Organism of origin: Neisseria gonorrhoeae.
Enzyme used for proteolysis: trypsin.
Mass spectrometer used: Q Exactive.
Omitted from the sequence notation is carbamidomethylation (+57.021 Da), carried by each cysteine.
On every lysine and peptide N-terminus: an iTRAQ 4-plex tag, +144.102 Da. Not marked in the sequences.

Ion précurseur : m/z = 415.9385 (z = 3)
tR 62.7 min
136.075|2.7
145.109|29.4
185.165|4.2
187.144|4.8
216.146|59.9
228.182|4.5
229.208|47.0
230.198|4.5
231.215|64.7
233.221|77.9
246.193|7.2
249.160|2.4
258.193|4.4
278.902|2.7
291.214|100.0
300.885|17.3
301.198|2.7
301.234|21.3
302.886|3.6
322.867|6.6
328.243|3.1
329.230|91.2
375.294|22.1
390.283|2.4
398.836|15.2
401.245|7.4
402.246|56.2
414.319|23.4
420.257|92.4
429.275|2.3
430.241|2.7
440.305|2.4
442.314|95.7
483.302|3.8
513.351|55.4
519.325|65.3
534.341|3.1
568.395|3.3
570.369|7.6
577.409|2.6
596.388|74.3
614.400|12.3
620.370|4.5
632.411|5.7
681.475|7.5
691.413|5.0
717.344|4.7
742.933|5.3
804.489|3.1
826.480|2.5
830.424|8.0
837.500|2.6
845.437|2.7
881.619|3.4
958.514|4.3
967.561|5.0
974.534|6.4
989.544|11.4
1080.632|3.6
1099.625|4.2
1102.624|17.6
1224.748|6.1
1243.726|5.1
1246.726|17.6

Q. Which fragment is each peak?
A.
| m/z | ion |
|---|---|
| 291.214 | y1 +K |
| 420.257 | y2 +E |
| 519.325 | y3 +V |
| 632.411 | y4 +I |
| 804.489 | y6 +AT |
| 216.146 | b1 +A |
| 329.230 | b2 +I |
| 442.314 | b3 +L |
| 513.351 | b4 +A |
| 614.400 | b5 +T |
| 402.246 | y2-H2O |
| 596.388 | b5-H2O |
| 301.234 | a2 |
| 414.319 | a3 |
| 145.109 | cleaved tag |

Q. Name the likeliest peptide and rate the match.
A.
  AILATIVEK, very strong, 99%

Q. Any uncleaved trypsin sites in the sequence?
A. No, none.